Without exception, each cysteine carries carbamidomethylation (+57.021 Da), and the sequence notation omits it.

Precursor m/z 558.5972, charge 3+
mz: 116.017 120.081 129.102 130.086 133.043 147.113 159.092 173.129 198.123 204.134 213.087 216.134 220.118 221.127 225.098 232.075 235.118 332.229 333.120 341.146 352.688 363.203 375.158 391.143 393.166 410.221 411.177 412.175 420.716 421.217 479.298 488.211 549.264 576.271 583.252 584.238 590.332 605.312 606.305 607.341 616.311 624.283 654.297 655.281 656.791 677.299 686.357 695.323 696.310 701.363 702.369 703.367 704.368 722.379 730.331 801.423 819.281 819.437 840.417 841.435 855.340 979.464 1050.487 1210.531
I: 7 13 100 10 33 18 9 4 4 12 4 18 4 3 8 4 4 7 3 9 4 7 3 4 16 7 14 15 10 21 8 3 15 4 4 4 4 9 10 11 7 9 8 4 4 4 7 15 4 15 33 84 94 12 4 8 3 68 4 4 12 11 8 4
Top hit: SKFTCACPDQFKGK, 0.99
Formula: C72H112N20O22S2
Backbone bonds with an ion: 11 of 13
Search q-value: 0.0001
From protein: Factor VII-activating protease (HABP2, Q14520)
Species: Homo sapiens
Peaks accounted for:
mz,ion
120.081,Imm-F
129.102,y1-H2O
130.086,y1-NH3
133.043,Imm-C(cam)
147.113,y1
198.123,b2-H2O
204.134,y2
213.087,int(PD)
216.134,b2
232.075,int(CA)
332.229,y3
333.120,int(TCA)
341.146,int(PDQ)
352.688,y6-H2O 2+
363.203,b3
410.221,y7 2+
479.298,y4
488.211,int(PDQF)
590.332,y5-NH3
616.311,int(PDQFK)
624.283,b5
677.299,b6-H2O
695.323,b6
704.368,y6-H2O
722.379,y6
801.423,y7-H2O
819.437,y7
855.340,b7
979.464,y8
1210.531,y10

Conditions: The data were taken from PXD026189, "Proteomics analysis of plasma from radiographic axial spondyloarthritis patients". The sample originates from Homo sapiens. The sample: material: depleted plasma; treatment: adalimumab; clinical group: axial spondyloarthritis, non-responder. Digest: trypsin. MS/MS acquired on Q Exactive HF.